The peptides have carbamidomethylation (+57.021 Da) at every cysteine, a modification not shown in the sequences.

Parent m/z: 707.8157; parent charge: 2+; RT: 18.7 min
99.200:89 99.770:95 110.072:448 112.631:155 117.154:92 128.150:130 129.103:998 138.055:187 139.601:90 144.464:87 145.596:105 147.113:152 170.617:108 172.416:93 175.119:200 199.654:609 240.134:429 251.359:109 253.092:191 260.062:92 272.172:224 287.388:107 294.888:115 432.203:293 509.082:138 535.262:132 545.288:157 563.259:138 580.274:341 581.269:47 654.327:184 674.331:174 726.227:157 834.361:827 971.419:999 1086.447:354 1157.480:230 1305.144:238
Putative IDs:
* EKADHCELCPR | confident
Monoisotopic mass: 1413.6129 Da
Precursor error: +2.8 ppm
Matched intensity: 51%
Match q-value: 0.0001
Organism: Schistosoma mansoni
Order taken from the database: E1-K2
Fragment matches: 110.072 H immonium, 175.119 y1, 240.134 b2-H2O, 253.092 int. DH, 272.172 y2, 432.203 y3, 545.288 y4, 563.259 b5-H2O, 581.269 b5, 674.331 y5, 834.361 y6, 971.419 y7, 1086.447 y8, 1157.480 y9

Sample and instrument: Organism(s): Schistosoma mansoni. Experimental condition: material: esophageal fragment; time: adult, 45 days after mouse infection. Digested with trypsin.